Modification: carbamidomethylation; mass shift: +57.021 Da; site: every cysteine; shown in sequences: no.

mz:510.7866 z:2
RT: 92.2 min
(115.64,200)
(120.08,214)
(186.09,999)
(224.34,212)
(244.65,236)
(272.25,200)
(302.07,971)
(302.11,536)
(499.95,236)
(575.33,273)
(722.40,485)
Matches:
1) ANIFVIMGR: very likely
Modifications: none; Formula: C46H77N13O11S; Calculated mass: 1019.5586 Da; Error: +0.0 ppm; Intensity explained: 43%; Bond coverage: 3 of 8; Measured neutral mass: 1019.559 Da
Peak assignments:
* 120.08 = Imm-F
* 186.09 = b2
* 575.33 = y5
* 722.40 = y6

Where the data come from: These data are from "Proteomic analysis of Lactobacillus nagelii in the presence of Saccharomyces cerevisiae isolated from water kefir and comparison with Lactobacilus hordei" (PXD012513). Label-free proteomics of water kefir lactic acid bacteria (Lactobacillus nagelii and Lactobacillus hordei) grown alone or in co-culture with Saccharomyces cerevisiae, to predict metabolic exchange between bacteria and yeast. Cultures were grown in water kefir medium for 10 h in triplicate; this dataset holds a single-culture L. hordei run. Sample conditions: organism: Liquorilactobacillus hordei; strain: TMW 1.1822; material: whole culture cells; treatment: none (single culture); time: 10 hour; medium: water kefir medium. Proteolytic enzyme: trypsin. The instrument in this experiment was Q Exactive HF; ions were fragmented by HCD.